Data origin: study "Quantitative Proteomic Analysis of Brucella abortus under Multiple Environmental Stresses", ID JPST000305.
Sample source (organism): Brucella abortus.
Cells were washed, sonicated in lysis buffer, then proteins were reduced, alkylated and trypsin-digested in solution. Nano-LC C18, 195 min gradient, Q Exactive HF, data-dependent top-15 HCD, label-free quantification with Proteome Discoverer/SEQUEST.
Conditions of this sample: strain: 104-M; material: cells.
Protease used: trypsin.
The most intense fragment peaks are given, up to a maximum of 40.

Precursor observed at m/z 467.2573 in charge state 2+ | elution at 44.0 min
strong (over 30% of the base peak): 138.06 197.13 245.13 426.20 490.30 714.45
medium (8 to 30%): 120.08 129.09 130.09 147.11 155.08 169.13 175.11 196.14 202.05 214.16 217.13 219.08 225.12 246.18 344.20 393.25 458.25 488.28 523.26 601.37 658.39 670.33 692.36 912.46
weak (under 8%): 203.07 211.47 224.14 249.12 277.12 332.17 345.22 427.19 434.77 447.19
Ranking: {"QLSDPFVK": "99%"}
Theoretical neutral mass: 932.4967 Da
Error: +3.5 ppm
Share of listed intensity explained: 52%
Cleavages seen: 5 of 7
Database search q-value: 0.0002
Observed mass: 932.500 Da
Order not shown by the fragments: Q1-L2, S3-D4
Labelled peaks: 147.11 -> y1; 246.18 -> y2; 393.25 -> y3; 490.30 -> y4; 692.36 -> y6; 130.09 -> y1-NH3; 224.14 -> b2-H2O; 225.12 -> b2-NH3; 426.20 -> b4-H2O; 523.26 -> b5-H2O; 670.33 -> b6-H2O; 214.16 -> a2; 458.25 -> precursor-H2O^2; 203.07 -> internal SD; 217.13 -> internal PF-CO; 245.13 -> internal PF; 344.20 -> internal PFV; 447.19 -> internal SDPF; 120.08 -> Imm-F